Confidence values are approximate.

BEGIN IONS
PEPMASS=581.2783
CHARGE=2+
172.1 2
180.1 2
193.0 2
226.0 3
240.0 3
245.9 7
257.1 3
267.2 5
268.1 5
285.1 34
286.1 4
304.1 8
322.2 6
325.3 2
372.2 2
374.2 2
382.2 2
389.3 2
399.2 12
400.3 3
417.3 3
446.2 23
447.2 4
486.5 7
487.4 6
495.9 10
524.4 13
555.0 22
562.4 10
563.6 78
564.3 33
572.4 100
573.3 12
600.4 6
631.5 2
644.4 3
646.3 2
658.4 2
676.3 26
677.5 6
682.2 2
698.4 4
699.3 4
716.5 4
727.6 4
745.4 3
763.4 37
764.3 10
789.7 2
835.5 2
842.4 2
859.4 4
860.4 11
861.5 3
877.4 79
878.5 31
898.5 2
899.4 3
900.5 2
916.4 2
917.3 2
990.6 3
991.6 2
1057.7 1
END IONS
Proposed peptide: NGLNSTEGE[Methyl]AR
Certainty: 90%
Could also be: none in contention
Elemental formula: C45H76N16O20; Mass error: -0.1 ppm; Cleavages seen: 8 of 10; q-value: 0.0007; Protein's organism: Homo sapiens; Precursor neutral mass: 1160.542 Da; Order not shown by the fragments: T6-E7, A10-R11
Assigned peaks:
* 172.1 = b2
* 257.1 = a3
* 267.2 = b3-18
* 268.1 = b3-17
* 285.1 = b3
* 389.3 = y3
* 399.2 = b4
* 400.3 = b4 M+1
* 446.2 = y4
* 447.2 = y4 M+1
* 495.9 = y9^2+
* 524.4 = y10^2+
* 572.4 = p-18^2+
* 658.4 = y6-18
* 676.3 = y6
* 677.5 = y6 M+1
* 698.4 = b7-18
* 716.5 = b7
* 763.4 = y7
* 764.3 = y7 M+1
* 859.4 = y8-18
* 860.4 = y8-17
* 861.5 = y8-17 M+1
* 877.4 = y8
* 878.5 = y8 M+1
* 898.5 = b9-18
* 899.4 = b9-17
* 900.5 = b9-17 M+1
* 916.4 = b9
* 990.6 = y9
* 991.6 = y9 M+1

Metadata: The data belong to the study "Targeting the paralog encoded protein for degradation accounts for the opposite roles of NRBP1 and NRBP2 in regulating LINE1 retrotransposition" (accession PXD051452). The biological source of the sample is Homo sapiens. The study asks how the paralogous pseudokinases NRBP1 and NRBP2 regulate LINE1 retrotransposition. Endogenous NRBP1/2 was immunoprecipitated from MCF-7 cells with an antibody recognising both proteins and compared with a normal rabbit IgG control, in three replicates, to define the interactome. CHAPS lysis, anti-NRBP1/2 or IgG immunoprecipitation on Protein G Dynabeads, 4–12% Bis-Tris gel, in-gel trypsin digestion; nanoLC C18 on LTQ Orbitrap XL (TOP5) or Orbitrap Elite (TOP25), data-dependent acquisition. Recorded for this sample: strain: MCF-7; material: cells; extract: immunoprecipitate, in-gel trypsin digest. Protease for the digest: trypsin. Fragment masses are of low resolution, good to about 0.5 m/z.